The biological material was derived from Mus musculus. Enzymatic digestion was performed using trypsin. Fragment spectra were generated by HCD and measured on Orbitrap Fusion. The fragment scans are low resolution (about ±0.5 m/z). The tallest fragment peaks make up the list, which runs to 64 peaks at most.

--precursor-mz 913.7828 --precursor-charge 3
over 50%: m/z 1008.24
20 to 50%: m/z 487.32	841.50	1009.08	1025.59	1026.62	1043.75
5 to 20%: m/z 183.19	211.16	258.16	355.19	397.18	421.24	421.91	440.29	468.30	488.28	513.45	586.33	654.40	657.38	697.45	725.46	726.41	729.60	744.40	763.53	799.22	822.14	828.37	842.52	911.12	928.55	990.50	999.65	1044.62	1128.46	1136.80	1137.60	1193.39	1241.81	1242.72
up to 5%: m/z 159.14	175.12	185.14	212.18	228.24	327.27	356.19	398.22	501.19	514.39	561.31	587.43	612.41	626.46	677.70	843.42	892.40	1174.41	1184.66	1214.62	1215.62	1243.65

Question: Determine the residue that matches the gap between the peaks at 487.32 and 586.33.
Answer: The step is 99.01; valine (V) has residue mass 99.07 and matches it.

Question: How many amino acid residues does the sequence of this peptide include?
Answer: Peptide length = 28 residues.

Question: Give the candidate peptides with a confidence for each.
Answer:
- SGLPLWAPPHSAPGENCPSPSAVPAGSR 0.99

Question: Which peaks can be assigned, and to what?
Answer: W immonium 159.14; y1 175.12; b3 258.16; a4 327.27; b4 355.19; b4 isotope 356.19; y9++ 421.24; a5 440.29; b5 468.30; y5 487.32; y5 isotope 488.28; y11++ 513.45; y6 586.33; a6 626.46; b6 654.40; y7 657.38; a7 697.45; b7 725.46; y8 744.40; y16++ 763.53; y9 841.50; y19++ 911.12; y10 928.55; y21++ 1008.24; y11 1025.59; y11 isotope 1026.62; y22++ 1043.75; y12 1128.46; y23++ 1136.80; y24++ 1193.39; b12 1214.62; b12 isotope 1215.62; y25++ 1241.81

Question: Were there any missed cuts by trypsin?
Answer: Missed cleavages: none.